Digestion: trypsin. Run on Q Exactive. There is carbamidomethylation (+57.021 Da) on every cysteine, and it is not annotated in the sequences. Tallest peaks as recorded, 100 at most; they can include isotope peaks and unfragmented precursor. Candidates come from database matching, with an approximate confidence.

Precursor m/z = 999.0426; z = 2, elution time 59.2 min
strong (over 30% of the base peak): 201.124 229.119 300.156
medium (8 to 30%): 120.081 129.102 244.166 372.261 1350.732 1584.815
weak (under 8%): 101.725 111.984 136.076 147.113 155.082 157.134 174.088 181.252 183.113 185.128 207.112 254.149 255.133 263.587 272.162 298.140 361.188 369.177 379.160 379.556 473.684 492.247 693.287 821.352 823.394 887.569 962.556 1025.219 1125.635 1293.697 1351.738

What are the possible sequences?
DLAISFGPAYTNYLVKPK (confidence 0.99)

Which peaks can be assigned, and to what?
229.119 (b2); 300.156 (b3); 201.124 (a2); 244.166 (y2); 1350.732 (y12); 129.102 (y1-H2O); 372.261 (y3); 120.081 (F immonium); 1125.635 (y9); 185.128 (internal LA); 157.134 (internal LA-CO); 379.160 (internal YTN); 492.247 (internal TNYL); 962.556 (y8); 147.113 (y1); 136.076 (Y immonium); 155.082 (internal GP); 272.162 (a3); 1351.738 (y12 M+1)

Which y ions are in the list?
y1, y2, y3, y8, y9 and y12.